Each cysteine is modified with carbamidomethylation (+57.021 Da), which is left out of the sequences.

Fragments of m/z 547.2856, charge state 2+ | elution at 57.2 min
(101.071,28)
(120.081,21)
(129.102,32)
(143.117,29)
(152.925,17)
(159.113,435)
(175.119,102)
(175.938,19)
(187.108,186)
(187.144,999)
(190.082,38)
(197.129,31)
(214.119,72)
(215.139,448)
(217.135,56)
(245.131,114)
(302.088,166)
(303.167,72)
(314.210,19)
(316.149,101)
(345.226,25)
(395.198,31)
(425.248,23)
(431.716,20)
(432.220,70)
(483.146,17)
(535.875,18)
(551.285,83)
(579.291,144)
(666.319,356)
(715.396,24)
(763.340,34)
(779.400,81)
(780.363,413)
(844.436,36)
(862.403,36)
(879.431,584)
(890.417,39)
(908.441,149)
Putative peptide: TIVNSFAADR
Confidence: 99%
Elemental formula: C47H76N14O16
Theoretical neutral mass: 1092.5564 Da
Precursor error: +0.3 ppm
Bonds covered: 6 of 9
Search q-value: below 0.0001
Peaks accounted for: 120.08 Imm-F | 175.12 y1 | 187.14 a2 | 197.13 b2-18 | 214.12 internal-VN | 215.14 b2 | 314.21 b3 | 432.22 y4 | 579.29 y5 | 666.32 y6 | 763.34 y7-17 | 780.36 y7 | 862.40 y8-17 | 879.43 y8

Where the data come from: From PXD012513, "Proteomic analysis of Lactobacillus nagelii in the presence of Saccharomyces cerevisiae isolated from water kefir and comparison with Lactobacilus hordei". Experimental condition: organism: Liquorilactobacillus hordei; strain: TMW 1.1822; material: whole culture cells; treatment: none (single culture); time: 10 hour; medium: water kefir medium. Peptides were produced with trypsin as the protease. The mass spectrometer used was Q Exactive HF, with HCD as the fragmentation method.